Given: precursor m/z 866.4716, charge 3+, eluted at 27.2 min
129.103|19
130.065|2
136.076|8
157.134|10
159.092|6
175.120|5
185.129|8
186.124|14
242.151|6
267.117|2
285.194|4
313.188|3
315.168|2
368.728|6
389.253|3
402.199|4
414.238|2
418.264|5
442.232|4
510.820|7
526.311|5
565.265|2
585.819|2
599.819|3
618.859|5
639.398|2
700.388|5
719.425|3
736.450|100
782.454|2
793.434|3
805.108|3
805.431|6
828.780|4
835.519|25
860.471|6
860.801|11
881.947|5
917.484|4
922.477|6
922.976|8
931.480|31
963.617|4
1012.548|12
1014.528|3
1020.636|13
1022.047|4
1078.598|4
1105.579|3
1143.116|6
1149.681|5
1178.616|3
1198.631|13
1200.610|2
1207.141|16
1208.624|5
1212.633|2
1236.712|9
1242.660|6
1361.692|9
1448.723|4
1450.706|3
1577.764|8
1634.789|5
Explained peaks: 175.120 = y1 +R, 389.253 = y3 +TL, 526.311 = y4 +H, 639.398 = y5 +L, 736.450 = y6 +P, 368.728 = y6(2+), 835.519 = y7 +V, 418.264 = y7(2+), 963.617 = y8 +K, 1020.636 = y9 +G, 510.820 = y9(2+), 1149.681 = y10 +E, 1236.712 = y11 +S, 618.859 = y11(2+), 700.388 = y12(2+) +Y, 793.434 = y13(2+) +W, 1022.047 = y17(2+), 1078.598 = y18(2+) +I, 1143.116 = y19(2+) +E, 1207.141 = y21(2+) +GA, 1242.660 = y22(2+) +A, 828.780 = y22(3+), 185.129 = b2 +LA, 242.151 = b3 +G, 313.188 = b4 +A, 442.232 = b5 +E, 782.454 = b8 +IAR, 1012.548 = b10 +TE, 1198.631 = b11 +W, 599.819 = b11(2+), 1361.692 = b12 +Y, 1448.723 = b13 +S, 1577.764 = b14 +E, 1634.789 = b15 +G, 881.947 = b16(2+) +K, 931.480 = b17(2+) +V, 186.124 = y3-H2O(2+), 719.425 = y6-NH3, 922.477 = b17-H2O(2+), 157.134 = a2, 285.194 = a4, 414.238 = a5, 860.471 = prec-H2O(3+), 860.801 = prec-NH3(3+), 315.168 = EGK internal, 402.199 = SEGK internal, 136.076 = imm. Y, 159.092 = imm. W, 922.976 = b17-H2O(2+) isotope
Sequence: LAGAEIARTEWYSEGKVPLHTLR - high
Mods: none; Monoisotopic mass: 2596.3762 Da; Matched intensity: 88%; Cleavages seen: 19 of 22; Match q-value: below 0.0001; Measured neutral mass: 2596.393 Da; Order not fixed by the main ion series: A7-R8, T9-E10, T21-L22

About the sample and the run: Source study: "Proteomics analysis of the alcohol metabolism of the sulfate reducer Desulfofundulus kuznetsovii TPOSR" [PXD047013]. The biological source of the sample is Desulfofundulus sp. TPOSR. Recorded for this sample: strain: TPOSR (DSM 110707); genome: GCF_011393055.1; material: cells; treatment: lactate (20 mM) as electron donor; time: mid-exponential phase. Digestion was done with trypsin. For these measurements the instrument was Orbitrap Exploris 480 and fragmentation was done by HCD.